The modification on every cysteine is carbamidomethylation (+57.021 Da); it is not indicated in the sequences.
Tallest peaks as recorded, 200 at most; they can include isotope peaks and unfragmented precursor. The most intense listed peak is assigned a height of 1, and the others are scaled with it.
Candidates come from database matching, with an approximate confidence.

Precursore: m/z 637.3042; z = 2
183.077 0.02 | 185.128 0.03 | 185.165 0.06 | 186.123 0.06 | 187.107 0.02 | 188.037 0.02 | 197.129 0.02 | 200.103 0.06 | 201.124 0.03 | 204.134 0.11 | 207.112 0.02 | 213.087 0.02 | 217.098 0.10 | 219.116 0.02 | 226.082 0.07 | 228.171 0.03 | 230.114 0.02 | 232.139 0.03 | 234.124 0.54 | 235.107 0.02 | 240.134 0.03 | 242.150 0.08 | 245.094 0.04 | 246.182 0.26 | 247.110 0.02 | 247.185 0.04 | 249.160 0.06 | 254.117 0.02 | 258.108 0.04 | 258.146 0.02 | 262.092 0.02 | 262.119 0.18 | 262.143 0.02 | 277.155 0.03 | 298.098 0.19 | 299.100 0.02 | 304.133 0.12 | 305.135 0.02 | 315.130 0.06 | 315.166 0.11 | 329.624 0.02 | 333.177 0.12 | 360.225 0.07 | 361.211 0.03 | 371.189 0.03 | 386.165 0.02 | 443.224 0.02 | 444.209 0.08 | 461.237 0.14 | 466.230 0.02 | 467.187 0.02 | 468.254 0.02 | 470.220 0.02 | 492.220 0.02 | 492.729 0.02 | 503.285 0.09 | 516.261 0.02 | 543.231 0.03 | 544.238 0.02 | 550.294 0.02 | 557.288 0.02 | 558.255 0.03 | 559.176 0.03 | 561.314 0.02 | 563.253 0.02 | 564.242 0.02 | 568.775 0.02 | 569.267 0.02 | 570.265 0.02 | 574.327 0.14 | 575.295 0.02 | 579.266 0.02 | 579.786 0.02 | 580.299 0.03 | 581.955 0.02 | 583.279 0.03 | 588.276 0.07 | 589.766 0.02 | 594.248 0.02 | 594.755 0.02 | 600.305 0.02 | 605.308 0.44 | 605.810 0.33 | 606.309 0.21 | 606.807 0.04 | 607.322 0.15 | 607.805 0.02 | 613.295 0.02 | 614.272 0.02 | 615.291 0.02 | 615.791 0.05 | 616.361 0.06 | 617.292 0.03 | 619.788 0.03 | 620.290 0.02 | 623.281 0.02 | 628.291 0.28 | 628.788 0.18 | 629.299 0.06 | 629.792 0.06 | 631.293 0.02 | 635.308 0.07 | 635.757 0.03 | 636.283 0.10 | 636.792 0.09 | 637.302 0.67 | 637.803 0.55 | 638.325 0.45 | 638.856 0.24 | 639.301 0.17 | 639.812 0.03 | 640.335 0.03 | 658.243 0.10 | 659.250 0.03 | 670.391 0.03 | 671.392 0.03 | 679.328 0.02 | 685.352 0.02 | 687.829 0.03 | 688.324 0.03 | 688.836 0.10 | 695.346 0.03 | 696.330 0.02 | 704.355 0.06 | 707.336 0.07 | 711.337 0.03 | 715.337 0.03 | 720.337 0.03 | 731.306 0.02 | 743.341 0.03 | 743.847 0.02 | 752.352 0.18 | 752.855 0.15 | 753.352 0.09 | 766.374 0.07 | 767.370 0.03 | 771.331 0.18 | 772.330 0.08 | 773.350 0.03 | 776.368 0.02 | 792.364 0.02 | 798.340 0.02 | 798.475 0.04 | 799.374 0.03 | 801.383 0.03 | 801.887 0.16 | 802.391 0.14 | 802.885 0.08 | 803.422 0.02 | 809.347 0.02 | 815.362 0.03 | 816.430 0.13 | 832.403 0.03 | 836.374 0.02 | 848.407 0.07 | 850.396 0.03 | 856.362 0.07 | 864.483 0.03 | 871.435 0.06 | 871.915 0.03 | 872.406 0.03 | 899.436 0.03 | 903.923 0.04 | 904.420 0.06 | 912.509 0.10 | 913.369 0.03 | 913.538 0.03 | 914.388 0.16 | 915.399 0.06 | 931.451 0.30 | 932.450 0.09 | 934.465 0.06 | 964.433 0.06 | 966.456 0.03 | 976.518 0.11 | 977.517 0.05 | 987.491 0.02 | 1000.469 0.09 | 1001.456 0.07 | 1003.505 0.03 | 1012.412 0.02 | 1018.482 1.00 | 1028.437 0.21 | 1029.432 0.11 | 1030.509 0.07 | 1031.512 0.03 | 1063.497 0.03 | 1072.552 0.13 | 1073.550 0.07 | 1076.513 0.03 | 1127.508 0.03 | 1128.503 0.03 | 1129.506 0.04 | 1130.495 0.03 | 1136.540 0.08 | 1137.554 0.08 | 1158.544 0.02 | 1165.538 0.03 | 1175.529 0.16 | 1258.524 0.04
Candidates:
  HCNM[Oxidation]VLE[Methyl]NVK - probable
Calculated mass: 1272.5955 Da; Explained intensity: 32%; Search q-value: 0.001; Residues whose order the peaks leave open: N3-M4
Assigned peaks:
* 228.171 = y2-H2O
* 246.182 = y2
* 247.185 = y2 isotope
* 298.098 = b2
* 299.100 = b2 isotope
* 329.624 = b5++
* 360.225 = y3
* 386.165 = b6++
* 503.285 = y4
* 559.176 = b4
* 568.775 = y9++
* 594.248 = b5-CH4SO
* 605.308 = p-CH4SO++
* 605.810 = p-CH4SO++ isotope
* 606.309 = p-CH4SO++ 2nd isotope
* 606.807 = p-CH4SO++ 3rd isotope
* 616.361 = y5
* 637.302 = p++
* 637.803 = p++ isotope
* 658.243 = b5
* 659.250 = b5 isotope
* 707.336 = b6-CH4SO
* 771.331 = b6
* 772.330 = b6 isotope
* 798.475 = y7-CH4SO
* 914.388 = b7
* 915.399 = b7 isotope
* 964.433 = b8-CH4SO
* 976.518 = y8
* 977.517 = y8 isotope
* 1028.437 = b8
* 1029.432 = b8 isotope
* 1063.497 = b9-CH4SO
* 1072.552 = y9-CH4SO
* 1073.550 = y9-CH4SO isotope
* 1127.508 = b9
* 1128.503 = b9 isotope
* 1129.506 = b9 2nd isotope
* 1136.540 = y9

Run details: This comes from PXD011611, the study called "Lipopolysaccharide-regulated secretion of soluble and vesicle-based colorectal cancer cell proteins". The sample was obtained from Homo sapiens. Conditions of this sample: health: colorectal cancer. Proteins were subjected to digestion with trypsin. Spectra from Q Exactive, fragmentation method HCD.